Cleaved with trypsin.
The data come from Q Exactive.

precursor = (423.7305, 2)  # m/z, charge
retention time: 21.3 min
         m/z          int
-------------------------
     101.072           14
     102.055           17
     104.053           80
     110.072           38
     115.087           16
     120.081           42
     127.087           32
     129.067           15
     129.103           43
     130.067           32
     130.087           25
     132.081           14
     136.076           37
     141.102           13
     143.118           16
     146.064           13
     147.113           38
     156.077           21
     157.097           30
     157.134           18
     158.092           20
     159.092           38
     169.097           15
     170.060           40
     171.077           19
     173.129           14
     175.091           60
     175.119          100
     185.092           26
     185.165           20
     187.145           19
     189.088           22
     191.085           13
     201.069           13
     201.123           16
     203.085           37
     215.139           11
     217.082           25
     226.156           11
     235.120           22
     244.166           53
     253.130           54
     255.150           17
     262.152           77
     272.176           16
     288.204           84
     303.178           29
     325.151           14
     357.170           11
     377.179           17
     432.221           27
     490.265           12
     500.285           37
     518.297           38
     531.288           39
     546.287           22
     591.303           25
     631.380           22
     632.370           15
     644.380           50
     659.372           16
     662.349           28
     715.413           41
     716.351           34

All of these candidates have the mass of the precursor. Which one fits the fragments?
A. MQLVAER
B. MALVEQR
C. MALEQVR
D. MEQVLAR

Answer: B
Count of matched b and y ions: 2 for A, 7 for B, 5 for C and 2 for D.

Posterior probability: 98%
Ions assigned: y1 (175.119), immonium M (104.053), a2 (175.091), y5 (644.380), y6 (715.413), y4 (531.288), b2 (203.085), y2 (303.178), y3 (432.221), y1-NH3 (158.092), immonium E (102.055), immonium Q (101.072)